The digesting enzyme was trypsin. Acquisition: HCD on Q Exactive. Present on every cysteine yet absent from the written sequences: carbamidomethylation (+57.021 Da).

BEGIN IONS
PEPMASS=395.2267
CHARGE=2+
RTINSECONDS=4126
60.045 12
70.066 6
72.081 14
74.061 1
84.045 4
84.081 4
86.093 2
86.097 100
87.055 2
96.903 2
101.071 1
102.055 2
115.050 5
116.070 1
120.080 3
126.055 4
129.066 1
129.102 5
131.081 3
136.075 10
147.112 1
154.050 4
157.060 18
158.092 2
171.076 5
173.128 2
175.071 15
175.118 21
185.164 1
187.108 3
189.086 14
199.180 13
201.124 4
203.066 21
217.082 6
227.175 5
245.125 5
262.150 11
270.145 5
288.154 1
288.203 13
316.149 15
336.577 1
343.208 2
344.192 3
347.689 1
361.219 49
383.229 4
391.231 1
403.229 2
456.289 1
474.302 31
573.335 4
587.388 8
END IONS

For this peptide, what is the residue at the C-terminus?
R, arginine.

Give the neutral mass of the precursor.
Applying (m/z − 1.00728) × 2 yields 788.439 Da.

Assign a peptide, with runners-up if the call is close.
SDLIVSR
Estimated probability: 99%

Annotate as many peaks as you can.
86.097  imm L/I
361.219  y3
474.302  y4
203.066  b2
175.118  y1
316.149  b3
175.071  a2
72.081  imm V
199.180  int LI-CO
60.045  a1
262.150  y2
587.388  y5
245.125  y2-NH3
227.175  int LI
344.192  y3-NH3
187.108  int VS
343.208  y3-H2O
158.092  y1-NH3
288.154  a3
456.289  y4-H2O

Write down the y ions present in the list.
y1, y2, y3, y4 and y5.

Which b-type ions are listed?
b2 and b3.